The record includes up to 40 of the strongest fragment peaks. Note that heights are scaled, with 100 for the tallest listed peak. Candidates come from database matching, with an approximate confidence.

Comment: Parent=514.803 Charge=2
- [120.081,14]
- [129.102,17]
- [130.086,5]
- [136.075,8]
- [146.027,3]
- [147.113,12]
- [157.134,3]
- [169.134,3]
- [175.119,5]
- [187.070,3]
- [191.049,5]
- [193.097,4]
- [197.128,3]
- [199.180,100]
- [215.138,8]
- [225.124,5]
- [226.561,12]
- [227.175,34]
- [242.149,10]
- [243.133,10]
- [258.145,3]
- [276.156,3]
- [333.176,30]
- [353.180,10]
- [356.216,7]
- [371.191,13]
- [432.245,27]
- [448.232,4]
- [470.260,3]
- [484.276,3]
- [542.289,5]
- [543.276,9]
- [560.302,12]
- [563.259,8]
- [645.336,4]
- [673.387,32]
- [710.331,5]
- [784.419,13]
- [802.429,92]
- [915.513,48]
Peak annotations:
- 147.113: y1
- 276.156: y2
- 333.176: y3
- 432.245: y4
- 560.302: y5
- 673.387: y6
- 802.429: y7
- 915.513: y8
- 227.175: b2
- 356.216: b3
- 129.102: y1-H2O
- 130.086: y1-NH3
- 258.145: y2-H2O
- 542.289: y5-H2O
- 543.276: y5-NH3
- 784.419: y7-H2O
- 199.180: a2
- 187.070: int. GE
- 215.138: int. LE-CO
- 225.124: int. LE-H2O
- 242.149: int. LQ
- 243.133: int. LE
- 353.180: int. ELQ-H2O
- 371.191: int. ELQ
- 470.260: int. ELQV
- 484.276: int. LELQ
Shortlist:
1) ILELQVGEK, probability 0.99
Formula: C46H81N11O15
Calculated mass: 1027.5914 Da
Explained intensity: 86%
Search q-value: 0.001
Protein's organism: Fervidobacterium pennivorans
Neutral mass: 1027.591 Da

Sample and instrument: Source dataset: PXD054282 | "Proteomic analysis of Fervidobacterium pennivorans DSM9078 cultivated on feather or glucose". Sample origin: Fervidobacterium pennivorans DSM 9078. Recorded for this sample: strain: DSM 9078; genome: CP003260. enzyme=trypsin. Instrument: Orbitrap Exploris 480.